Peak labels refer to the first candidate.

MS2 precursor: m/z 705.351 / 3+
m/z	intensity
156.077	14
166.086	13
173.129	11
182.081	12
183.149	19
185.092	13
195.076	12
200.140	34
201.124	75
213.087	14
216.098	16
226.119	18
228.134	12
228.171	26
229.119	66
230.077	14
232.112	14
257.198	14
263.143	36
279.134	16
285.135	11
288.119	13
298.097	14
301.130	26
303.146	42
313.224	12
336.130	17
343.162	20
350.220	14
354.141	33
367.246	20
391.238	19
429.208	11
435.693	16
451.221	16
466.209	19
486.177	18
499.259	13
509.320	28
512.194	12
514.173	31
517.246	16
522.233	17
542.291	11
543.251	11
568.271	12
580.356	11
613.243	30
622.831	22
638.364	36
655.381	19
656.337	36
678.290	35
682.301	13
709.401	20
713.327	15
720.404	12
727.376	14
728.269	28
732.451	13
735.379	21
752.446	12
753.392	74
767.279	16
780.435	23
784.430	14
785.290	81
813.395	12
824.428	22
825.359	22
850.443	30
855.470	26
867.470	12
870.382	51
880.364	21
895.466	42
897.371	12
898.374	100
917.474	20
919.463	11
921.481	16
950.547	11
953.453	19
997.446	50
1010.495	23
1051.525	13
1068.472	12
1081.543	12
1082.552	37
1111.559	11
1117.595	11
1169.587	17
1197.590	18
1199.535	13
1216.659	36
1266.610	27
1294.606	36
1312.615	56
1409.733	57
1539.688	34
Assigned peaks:
  263.143 y2 +IM
  391.238 y3 +K
  1117.595 y10
  354.141 b3 +TDH
  514.173 b4 +C(cam)
  613.243 b5 +V
  728.269 b6 +D
  785.290 b7 +G
  898.374 b8 +I
  997.446 b9 +V
  1068.472 b10 +A
  713.327 b13^2 +NKD
  1539.688 b14 +N
  336.130 b3-H2O
  767.279 b7-H2O
  880.364 b8-H2O
  486.177 a4
  870.382 a8
  313.224 IAK internal
  343.162 DNI internal
  429.208 ANKD internal
  512.194 DHC(cam)V internal
Possible peptides:
1. TDHC(cam)VDGIVANKDNIAKIM [99%]
Calculated monoisotopic mass: 2113.0296 Da
Backbone bonds with an ion: 12 of 18
Source protein: Probable fumarate hydratase, mitochondrial (fum-1, O17214)
Measured neutral mass: 2113.031 Da
Peptide ends: one end was not made by the enzyme

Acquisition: The sample was taken from Caenorhabditis elegans. Sample conditions: strain: syp-4::ha(ie29); gfp::cosa-1(meIs8); genotype: HA-tagged SYP-4, GFP-tagged COSA-1; material: meiotic nuclei from germline; time: young adult (48 hours after L1); medium: peptone-enriched nematode growth medium with E. coli OP50; treatment: bait: anti-HA antibody (SYP-4::HA); extract: anti-HA immunoprecipitation, in-gel digestion. Enzymatic digestion was performed using chymotrypsin.